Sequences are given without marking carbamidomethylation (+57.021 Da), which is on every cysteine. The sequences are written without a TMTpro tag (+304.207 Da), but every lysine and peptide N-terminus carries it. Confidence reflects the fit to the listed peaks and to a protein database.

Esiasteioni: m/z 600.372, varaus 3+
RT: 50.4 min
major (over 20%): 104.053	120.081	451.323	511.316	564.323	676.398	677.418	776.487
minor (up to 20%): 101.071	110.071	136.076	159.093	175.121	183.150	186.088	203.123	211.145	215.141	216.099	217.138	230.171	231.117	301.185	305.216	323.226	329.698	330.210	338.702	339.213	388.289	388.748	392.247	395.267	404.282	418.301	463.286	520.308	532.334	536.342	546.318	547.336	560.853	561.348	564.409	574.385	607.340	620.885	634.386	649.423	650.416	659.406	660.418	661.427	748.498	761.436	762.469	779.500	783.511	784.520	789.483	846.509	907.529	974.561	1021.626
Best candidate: SATIVMLTNLK
ID confidence: 99%
Formula: C68[13C]14H145N15[15N]4O22S
Monoisotopic mass: 1798.0883 Da
Explained intensity: 53%
Cleavages seen: 8 of 10
Protein match: Receptor-type tyrosine-protein phosphatase epsilon (Ptpre, P49446)
Position in protein: 226-236
Organism: Mus musculus
Neutral mass: 1798.094 Da
Order not shown by the fragments: T3-I4, T8-N9
Peaks accounted for:
| m/z | ion |
|---|---|
| 104.05 | imm(M) |
| 203.12 | VM-CO internal |
| 215.14 | TI internal |
| 216.10 | TN internal |
| 231.12 | VM internal |
| 305.22 | intact tag |
| 392.25 | b1 |
| 451.32 | y1 |
| 463.29 | b2 |
| 536.34 | a3 |
| 546.32 | b3-H2O |
| 564.41 | y2 |
| 649.42 | a4 |
| 659.41 | b4-H2O |
| 661.43 | y3-NH3 |
| 677.42 | b4 |
| 762.47 | y4-NH3 |
| 776.49 | b5 |
| 779.50 | y4 |
| 907.53 | b6 |

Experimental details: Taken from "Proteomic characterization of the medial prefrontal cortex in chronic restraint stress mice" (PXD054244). Biological source: Mus musculus. Protease for the digest: trypsin. Mass spectrometer: Orbitrap Fusion Lumos.